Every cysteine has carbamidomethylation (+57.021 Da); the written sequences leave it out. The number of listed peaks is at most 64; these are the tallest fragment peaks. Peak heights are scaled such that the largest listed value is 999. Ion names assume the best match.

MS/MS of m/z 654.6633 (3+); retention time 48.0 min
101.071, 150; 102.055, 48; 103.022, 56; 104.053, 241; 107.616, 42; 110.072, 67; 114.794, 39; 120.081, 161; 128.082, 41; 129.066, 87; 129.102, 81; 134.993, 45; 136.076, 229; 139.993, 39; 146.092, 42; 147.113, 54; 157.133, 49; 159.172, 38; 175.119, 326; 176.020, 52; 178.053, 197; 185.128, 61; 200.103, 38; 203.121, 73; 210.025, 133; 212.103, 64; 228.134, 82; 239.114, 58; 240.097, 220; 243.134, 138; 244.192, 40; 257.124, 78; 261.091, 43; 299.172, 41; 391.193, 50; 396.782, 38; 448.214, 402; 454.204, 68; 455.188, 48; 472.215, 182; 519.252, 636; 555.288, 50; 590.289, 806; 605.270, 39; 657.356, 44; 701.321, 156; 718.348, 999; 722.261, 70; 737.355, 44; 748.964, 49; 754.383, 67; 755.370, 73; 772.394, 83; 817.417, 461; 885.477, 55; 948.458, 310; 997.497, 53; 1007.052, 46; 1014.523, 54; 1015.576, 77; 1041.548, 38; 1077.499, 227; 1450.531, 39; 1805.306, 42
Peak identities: 175.119 y1+ +R, 391.193 y3+ +TD, 448.214 y4+ +G, 519.252 y5+ +A, 590.289 y6+ +A, 718.348 y7+ +Q, 817.417 y8+ +V, 948.458 y9+ +M, 1077.499 y10+ +E, 472.215 b4+, 772.394 b7+ +KTA, 885.477 b8+ +L, 1014.523 b9+ +E, 701.321 y7-NH3+, 454.204 b4-H2O+, 455.188 b4-NH3+, 754.383 b7-H2O+, 755.370 b7-NH3+, 997.497 b9-NH3+, 102.055 a1+, 129.066 internal-AG, 157.133 internal-AL-CO, 185.128 internal-AL, 200.103 internal-QA, 228.134 internal-VQ, 243.134 internal-LE, 261.091 internal-EM, 299.172 internal-VQA, 101.071 Imm-Q, 104.053 Imm-M
Possible identities:
1. EGERKTALEMVQAAGTDR, 0.99
PTMs: none
Formula: C79H136N26O30S
Monoisotopic mass: 1960.9636 Da
Explained intensity: 71%
Protein: DNA-directed RNA polymerases I and III subunit RPAC2 (POLR1D, P0DPB6)
Location: 20-37
Protein's organism: Homo sapiens
Precursor neutral mass: 1960.968 Da
Order not shown by the fragments: E1-R4, K5-A7, T16-D17

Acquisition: Source organism: Homo sapiens. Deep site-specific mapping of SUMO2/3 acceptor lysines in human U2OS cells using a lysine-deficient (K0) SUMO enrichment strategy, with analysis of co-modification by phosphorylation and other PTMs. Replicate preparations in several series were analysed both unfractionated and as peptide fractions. Sample conditions: strain: U2OS; material: cells; method: Q Exactive HF; fraction: F2. How were the ions fragmented? By HCD.